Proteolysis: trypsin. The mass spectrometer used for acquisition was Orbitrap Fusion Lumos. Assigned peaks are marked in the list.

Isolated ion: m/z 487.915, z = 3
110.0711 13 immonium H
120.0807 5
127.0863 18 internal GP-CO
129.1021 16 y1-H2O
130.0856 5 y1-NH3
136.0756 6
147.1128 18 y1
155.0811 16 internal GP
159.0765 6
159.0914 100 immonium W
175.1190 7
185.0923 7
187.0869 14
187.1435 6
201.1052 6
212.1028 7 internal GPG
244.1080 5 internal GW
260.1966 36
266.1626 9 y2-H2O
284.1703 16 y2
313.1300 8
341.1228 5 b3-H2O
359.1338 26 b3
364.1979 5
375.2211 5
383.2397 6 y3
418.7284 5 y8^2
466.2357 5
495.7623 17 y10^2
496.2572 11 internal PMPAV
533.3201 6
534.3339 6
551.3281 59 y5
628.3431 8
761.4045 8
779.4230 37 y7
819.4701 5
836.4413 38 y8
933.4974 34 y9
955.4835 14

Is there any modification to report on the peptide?
No, none.

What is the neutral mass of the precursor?
The m/z less the proton mass (1.00728), all multiplied by 3, is 1460.723 Da.

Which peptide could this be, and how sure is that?
DGWLGPGPMPAVHK
How sure: very high
Competing matches: n/a